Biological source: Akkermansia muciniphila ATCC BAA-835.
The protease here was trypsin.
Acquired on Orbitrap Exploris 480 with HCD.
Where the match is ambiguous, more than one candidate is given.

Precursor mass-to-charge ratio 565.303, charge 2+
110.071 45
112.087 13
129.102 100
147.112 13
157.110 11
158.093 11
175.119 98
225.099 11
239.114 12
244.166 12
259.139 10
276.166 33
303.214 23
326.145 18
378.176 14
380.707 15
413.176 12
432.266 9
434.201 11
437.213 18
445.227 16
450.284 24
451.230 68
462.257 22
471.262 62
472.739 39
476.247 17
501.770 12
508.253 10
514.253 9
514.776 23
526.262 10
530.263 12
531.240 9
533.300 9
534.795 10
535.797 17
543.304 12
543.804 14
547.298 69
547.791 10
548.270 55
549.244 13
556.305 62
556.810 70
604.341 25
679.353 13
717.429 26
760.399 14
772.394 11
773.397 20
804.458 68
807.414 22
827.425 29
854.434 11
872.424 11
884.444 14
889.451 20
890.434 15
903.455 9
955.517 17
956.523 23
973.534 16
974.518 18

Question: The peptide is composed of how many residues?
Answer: 10 amino acid residues.

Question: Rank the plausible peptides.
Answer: TSHSLKAETR (99%)

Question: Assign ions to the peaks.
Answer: immonium H (110.071), immonium R-NH3 (112.087), y1-NH3 (158.093), y1 (175.119), y2-NH3 (259.139), y2 (276.166), b3 (326.145), b4 (413.176), y8-H2O++ (462.257), y8++ (471.262), y4 (476.247), b5-H2O (508.253), y9++ (514.776), b5 (526.262), y5 (604.341), y6 (717.429), y7 (804.458), b8 (854.434)

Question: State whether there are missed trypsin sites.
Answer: The count is 1, after K6.

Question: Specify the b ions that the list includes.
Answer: b3, b4, b5 and b8.

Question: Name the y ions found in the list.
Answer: y1, y2, y4, y5, y6, y7, y8 and y9.

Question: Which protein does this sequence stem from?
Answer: Large ribosomal subunit protein bL25 (rplY, B2UL21), residues 3 to 12.